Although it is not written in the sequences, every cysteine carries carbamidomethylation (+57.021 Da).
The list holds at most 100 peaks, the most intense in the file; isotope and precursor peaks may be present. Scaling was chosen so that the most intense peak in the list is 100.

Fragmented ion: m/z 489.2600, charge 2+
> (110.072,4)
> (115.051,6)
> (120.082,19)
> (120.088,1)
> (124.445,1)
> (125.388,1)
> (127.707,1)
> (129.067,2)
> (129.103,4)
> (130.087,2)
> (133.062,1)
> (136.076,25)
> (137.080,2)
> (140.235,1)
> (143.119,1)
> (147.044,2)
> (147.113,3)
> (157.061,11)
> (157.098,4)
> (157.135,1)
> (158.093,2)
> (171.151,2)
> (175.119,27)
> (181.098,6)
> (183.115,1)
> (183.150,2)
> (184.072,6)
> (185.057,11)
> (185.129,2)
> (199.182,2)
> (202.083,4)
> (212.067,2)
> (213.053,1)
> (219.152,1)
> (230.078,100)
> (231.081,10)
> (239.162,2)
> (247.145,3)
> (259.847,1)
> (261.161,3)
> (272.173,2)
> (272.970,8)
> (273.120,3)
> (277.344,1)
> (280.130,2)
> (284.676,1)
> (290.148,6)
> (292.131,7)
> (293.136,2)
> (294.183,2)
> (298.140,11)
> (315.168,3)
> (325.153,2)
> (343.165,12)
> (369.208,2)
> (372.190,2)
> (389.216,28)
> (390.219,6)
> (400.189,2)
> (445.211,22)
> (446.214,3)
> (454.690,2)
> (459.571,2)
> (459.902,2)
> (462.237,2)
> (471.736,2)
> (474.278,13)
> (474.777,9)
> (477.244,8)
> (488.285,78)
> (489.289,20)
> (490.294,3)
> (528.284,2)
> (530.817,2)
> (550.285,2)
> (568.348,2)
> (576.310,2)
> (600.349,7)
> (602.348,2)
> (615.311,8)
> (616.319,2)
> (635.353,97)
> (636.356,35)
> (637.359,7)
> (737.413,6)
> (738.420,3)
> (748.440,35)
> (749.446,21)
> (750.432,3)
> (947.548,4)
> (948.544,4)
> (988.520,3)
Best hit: NN(deam)LFVVDR [0.70]; or N(deam)NLFVVDR [0.30]
Protein match: AT-rich interactive domain-containing protein 1B (ARID1B, Q8NFD5)
Position in protein: 1865-1872
Organism: Homo sapiens
Observed mass: 976.505 Da
Peak assignments (first sequence):
* 120.08 = Imm-F
* 158.09 = y1-NH3
* 175.12 = y1
* 202.08 = a2
* 212.07 = b2-H2O
* 213.05 = b2-NH3
* 219.15 = int FV-CO
* 230.08 = b2
* 231.08 = b2 13C
* 247.15 = int FV
* 261.16 = int LF
* 273.12 = y2-NH3
* 290.15 = y2
* 315.17 = a3
* 325.15 = b3-H2O
* 343.17 = b3
* 372.19 = y3-NH3
* 389.22 = y3
* 390.22 = y3 13C
* 635.35 = y5
* 636.36 = y5 13C
* 637.36 = y5 13C2
* 748.44 = y6
* 749.45 = y6 13C

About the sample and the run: The sample derives from Homo sapiens. The digestion used trypsin. The method of fragmentation was HCD.